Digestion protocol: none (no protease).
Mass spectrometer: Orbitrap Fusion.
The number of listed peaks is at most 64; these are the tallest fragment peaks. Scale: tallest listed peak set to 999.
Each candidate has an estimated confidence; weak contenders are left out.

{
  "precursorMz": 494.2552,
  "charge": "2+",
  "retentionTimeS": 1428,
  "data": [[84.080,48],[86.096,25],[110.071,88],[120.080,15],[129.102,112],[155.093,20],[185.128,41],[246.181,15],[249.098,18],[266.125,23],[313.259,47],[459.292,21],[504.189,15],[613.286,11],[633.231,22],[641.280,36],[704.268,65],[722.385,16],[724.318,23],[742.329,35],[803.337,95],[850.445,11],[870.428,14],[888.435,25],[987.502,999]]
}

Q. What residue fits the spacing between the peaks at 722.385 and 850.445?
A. The interval measures 128.060 and matches glutamine (Q), residue mass 128.059.

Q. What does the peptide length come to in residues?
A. 9 residues in total.

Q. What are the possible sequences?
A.
1. HQNGGFTKV: very high

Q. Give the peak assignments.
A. 987.502 -> p | 110.071 -> imm(H) | 84.080 -> imm(K-NH3) | 641.280 -> b6 | 742.329 -> b7 | 724.318 -> b7-H2O | 266.125 -> b2 | 249.098 -> b2-NH3 | 722.385 -> y7 | 120.080 -> imm(F) | 246.181 -> y2 | 870.428 -> b8 | 613.286 -> a6 | 850.445 -> y8
Further peaks fit a co-eluting peptide: ALVAESHNM(+15.99) [z=2] - 185.128 -> b2 | 504.189 -> y4 | 633.231 -> y5 | 704.268 -> y6 | 803.337 -> y7